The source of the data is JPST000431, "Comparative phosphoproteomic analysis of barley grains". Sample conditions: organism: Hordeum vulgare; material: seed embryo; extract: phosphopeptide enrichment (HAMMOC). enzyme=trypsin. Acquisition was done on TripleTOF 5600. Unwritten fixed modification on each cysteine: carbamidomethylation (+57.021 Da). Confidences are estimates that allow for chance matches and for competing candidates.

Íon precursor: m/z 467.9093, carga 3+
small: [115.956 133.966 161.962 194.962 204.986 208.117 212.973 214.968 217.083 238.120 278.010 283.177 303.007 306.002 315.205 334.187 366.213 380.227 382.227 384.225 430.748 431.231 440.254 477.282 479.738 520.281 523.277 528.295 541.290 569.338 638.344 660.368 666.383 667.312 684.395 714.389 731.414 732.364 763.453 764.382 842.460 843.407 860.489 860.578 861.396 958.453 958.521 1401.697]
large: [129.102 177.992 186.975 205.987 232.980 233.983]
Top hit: TDVKPPPGKS(+79.97)PAK, very high
Chemical formula: C59H101N16O21P; Calculated mass: 1400.7065 Da; Precursor mass error: -0.3 ppm; Bonds covered: 6 of 12; Precursor neutral mass: 1400.706 Da; Residues the ladder does not order: T1-D2, V3-K4, G8-S10, P11-K13
Fragment ions: 129.102 y1-18, 217.083 b2, 315.205 y3, 382.227 y8-98^2+, 384.225 y4-98, 430.748 y9-98^2+, 479.738 y9^2+, 523.277 b5-18, 541.290 b5, 569.338 y6-98, 638.344 b6, 666.383 y7-98, 667.312 y6, 763.453 y8-98, 764.382 y7, 843.407 y8-18, 860.489 y9-98, 958.453 y9, 1401.697 precursor